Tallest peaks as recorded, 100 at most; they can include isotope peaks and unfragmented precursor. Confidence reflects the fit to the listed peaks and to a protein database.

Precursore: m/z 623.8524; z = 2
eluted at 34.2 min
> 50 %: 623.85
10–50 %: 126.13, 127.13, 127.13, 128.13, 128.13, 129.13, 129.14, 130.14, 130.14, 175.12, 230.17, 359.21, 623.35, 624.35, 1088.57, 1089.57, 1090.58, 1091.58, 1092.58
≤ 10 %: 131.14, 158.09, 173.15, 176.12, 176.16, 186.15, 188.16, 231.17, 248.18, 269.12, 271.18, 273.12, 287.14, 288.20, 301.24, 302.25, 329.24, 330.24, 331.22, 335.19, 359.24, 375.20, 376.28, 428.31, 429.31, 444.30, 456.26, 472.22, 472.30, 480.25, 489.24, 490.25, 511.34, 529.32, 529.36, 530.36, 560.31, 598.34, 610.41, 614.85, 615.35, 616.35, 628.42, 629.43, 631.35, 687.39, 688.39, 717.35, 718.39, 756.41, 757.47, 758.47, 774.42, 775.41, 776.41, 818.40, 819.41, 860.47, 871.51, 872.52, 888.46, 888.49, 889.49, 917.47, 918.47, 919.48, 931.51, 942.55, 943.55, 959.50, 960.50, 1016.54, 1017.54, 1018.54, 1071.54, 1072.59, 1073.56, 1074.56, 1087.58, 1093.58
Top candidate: [TMT6plex]-EIGSASNALR (confidence 99%)
Modifications: a TMT 6/10/11-plex tag on the N-terminus
Calculated mass: 1245.6880 Da
Intensity explained: 64%
From protein: U1 small nuclear ribonucleoprotein A (snf, P43332)
Species: Drosophila melanogaster
Fragment ions:
ion	m/z
reporter ion	126.13
reporter ion	127.13
reporter ion	127.13
reporter ion	128.13
reporter ion	128.13
reporter ion	129.13
reporter ion	129.14
reporter ion	130.14
reporter ion	130.14
reporter ion	131.14
y1-NH3	158.09
y1	175.12
y1 iso1	176.12
cleaved tag	230.17
cleaved tag iso1	231.17
y2-NH3	271.18
internal ASN	273.12
y2	288.20
a1	331.22
b1	359.21
y3	359.24
a2	444.30
y4-NH3	456.26
b2	472.30
b3	529.32
y5	560.31
b4-H2O	598.34
prec-H2O 2+	614.85
prec-H2O 2+ iso1	615.35
b4	616.35
prec 2+	623.85
prec 2+ iso1	624.35
y6	631.35
b5	687.39
b5 iso1	688.39
y7	718.39
b6-H2O	756.41
b6	774.42
y8	775.41
y8 iso1	776.41
a7	860.47
b7	888.46
y9	888.49
y9 iso1	889.49
a8	931.51
b8	959.50
b8 iso1	960.50
b9	1072.59
Further peaks fit a co-eluting peptide: [TMT6plex]-VVTVENAER (2+, m/z 623.35): y3 375.20, b2 428.31, y4 489.24, b3 529.36, b4 628.42, y6 717.35, b5 757.47, y7 818.40, b6 871.51, y8 917.47, b7 942.55

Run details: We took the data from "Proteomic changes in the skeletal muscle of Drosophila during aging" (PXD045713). Derived from Drosophila melanogaster. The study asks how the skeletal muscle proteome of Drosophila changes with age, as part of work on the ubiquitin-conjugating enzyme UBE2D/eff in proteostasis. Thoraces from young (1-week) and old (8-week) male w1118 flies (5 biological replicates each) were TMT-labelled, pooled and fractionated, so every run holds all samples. Sample conditions: run type: fraction series; strain: w1118; material: thorax (skeletal muscle), male; mixed conditions: age 1 week and 8 weeks; fraction: 11. Proteolysis was carried out with trypsin. Spectra were recorded on Orbitrap Fusion using HCD fragmentation.